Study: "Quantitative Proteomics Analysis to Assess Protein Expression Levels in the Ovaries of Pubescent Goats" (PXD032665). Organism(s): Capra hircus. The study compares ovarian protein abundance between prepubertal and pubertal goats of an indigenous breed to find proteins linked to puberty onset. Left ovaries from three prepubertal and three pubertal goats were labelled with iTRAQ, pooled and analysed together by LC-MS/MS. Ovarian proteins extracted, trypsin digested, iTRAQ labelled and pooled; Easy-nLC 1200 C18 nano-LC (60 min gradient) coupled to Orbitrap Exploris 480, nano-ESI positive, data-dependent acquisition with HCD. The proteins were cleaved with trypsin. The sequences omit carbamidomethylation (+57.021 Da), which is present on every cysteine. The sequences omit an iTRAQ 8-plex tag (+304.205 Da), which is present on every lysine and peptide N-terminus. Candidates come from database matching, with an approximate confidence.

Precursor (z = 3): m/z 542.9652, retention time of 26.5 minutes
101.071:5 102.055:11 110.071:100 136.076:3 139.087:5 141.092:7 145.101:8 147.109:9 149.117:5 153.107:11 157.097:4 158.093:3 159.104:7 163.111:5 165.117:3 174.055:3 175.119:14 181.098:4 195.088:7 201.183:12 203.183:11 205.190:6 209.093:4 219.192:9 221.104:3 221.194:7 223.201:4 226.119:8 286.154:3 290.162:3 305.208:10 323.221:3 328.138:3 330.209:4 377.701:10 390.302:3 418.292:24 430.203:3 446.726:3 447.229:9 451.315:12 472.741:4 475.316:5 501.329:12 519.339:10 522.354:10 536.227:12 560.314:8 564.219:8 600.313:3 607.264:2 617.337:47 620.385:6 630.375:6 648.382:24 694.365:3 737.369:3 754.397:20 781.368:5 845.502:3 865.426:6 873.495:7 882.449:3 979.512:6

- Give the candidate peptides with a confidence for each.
  * LTEPQHGLGSQR (99%)

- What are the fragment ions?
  {"Imm-H": 110.071, "y6": 617.337, "b1": 418.292, "b3": 648.382, "y7": 754.397, "y1": 175.119, "b2-H2O": 501.329, "Imm-E": 102.055, "b2": 519.339, "y7^2+": 377.701, "y4": 447.229, "int(PQ)": 226.119, "y5": 560.314, "int(HG)": 195.088, "b5": 873.495, "y9": 979.512, "b3-H2O": 630.375, "a3": 620.385, "y8-NH3": 865.426, "Imm-Q": 101.071, "y6-NH3": 600.313, "a5": 845.502, "y4-NH3": 430.203, "a1": 390.302, "y2-NH3": 286.154, "y1-NH3": 158.093, "y8": 882.449, "y7-NH3": 737.369}

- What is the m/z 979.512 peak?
  At m/z 979.512: y9, corresponding to the last 9 residues (PQHGLGSQR), charge 1+.

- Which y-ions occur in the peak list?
  y1, y4, y5, y6, y7, y8 and y9.

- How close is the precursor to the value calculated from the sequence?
  Theoretical m/z = 542.9670, thus error = -3.3 ppm.

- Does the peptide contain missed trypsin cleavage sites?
  Missed cleavages: none.